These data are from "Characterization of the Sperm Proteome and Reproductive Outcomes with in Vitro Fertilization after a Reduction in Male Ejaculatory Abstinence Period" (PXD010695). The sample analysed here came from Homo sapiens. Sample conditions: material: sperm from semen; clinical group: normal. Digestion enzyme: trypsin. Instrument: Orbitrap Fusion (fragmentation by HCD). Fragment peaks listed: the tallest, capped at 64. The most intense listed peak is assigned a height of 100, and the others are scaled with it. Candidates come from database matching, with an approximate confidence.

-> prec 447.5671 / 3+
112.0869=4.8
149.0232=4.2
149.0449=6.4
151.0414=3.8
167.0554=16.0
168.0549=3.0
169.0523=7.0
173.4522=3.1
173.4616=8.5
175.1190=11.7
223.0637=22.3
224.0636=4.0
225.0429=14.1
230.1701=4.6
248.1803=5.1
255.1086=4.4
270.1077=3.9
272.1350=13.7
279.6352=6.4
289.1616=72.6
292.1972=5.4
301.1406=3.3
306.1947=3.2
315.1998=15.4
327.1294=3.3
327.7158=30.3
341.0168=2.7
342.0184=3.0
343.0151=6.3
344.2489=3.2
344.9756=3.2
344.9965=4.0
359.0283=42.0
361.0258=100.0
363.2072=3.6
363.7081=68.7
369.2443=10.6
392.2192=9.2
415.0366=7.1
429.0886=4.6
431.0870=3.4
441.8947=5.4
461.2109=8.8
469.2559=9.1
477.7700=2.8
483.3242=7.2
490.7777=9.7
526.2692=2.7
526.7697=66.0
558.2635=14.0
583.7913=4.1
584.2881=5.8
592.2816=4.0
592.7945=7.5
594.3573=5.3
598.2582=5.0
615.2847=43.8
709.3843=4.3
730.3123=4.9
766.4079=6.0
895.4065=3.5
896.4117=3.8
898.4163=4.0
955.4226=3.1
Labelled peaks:
y1 +R: 175.1190
y2 +N: 289.1616
y4 +GD: 461.2109
y5 +P: 558.2635
y5²⁺: 279.6352
y6 +G: 615.2847
y7 +N(+0.98): 730.3123
y9 +PQ: 955.4226
b2 +(+229.16)-RP: 483.3242
b3²⁺ +Q: 306.1947
b4²⁺ +N(+0.98): 363.7081
b5²⁺ +G: 392.2192
b7²⁺ +PG: 469.2559
b8²⁺ +D: 526.7697
b9²⁺ +N: 583.7913
y2-NH3: 272.1350
y6-NH3: 598.2582
b3-NH3: 594.3573
b4-NH3: 709.3843
b5-NH3: 766.4079
parent-NH3³⁺: 441.8947
internal-N(+0.98)GP: 270.1077
internal-N(+0.98)GPG: 327.1294
imm. R-NH3: 112.0869
tag ion: 230.1701
b9²⁺+i: 584.2881
Call: (+229.16)-RPQN(+0.98)GPGDNR
Match probability: 0.99
Molecular formula: C51[13C]4H90N19[15N]O19 | Explained intensity: 50% | Backbone bonds with an ion: 9 of 9 | Species: Homo sapiens | Neutral mass: 1339.679 Da | Order not fixed by the main ion series: none